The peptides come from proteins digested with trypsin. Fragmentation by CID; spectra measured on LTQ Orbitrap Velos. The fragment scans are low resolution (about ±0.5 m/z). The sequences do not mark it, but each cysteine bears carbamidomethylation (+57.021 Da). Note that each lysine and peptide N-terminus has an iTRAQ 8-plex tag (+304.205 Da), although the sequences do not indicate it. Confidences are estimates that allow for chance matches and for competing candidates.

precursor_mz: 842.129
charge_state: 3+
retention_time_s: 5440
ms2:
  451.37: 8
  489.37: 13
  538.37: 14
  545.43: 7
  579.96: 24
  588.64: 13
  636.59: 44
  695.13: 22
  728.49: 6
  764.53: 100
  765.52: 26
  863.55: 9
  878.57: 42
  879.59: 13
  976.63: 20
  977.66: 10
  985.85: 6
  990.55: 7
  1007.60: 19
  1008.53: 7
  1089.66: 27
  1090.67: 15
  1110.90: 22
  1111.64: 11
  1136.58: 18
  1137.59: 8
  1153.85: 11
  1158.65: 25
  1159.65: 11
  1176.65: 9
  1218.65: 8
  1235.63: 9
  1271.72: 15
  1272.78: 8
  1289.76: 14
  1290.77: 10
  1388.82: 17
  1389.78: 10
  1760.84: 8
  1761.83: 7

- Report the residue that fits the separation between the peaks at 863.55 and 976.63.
  Peak-to-peak difference 113.08; matches leucine or isoleucine (L/I), residue mass 113.08.

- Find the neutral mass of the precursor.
  The expression (m/z − 1.00728) × 3 evaluates to 2523.365 Da.

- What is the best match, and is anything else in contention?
  AIVDCIISIVEENPESK (99%)

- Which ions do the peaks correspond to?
  y(1): 451.37
y(2): 538.37
y(4): 764.53
y(5): 878.57
y(6): 1007.60
y(7): 1136.58
y(8): 1235.63
b(2): 489.37
b(5): 863.55
b(6): 976.63
b(7): 1089.66
b(7)^2+: 545.43
b(8): 1176.65
b(9): 1289.76
b(10): 1388.82
b(10)^2+: 695.13
b(13): 1760.84
y(6)-NH3: 990.55
y(8)-NH3: 1218.65
b(8)-H2O: 1158.65
b(8)-H2O^2+: 579.96
b(9)-H2O: 1271.72
b(9)-H2O^2+: 636.59
y(4) 13C: 765.52
y(5) 13C: 879.59
b(6) 13C: 977.66
y(6) 13C: 1008.53
b(7) 13C: 1090.67
y(7) 13C: 1137.59
b(8)-H2O 13C: 1159.65
b(9)-H2O 13C: 1272.78
b(9) 13C: 1290.77
b(10) 13C: 1389.78
b(13) 13C: 1761.83

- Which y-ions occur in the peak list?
  y1, y2, y4, y5, y6, y7 and y8.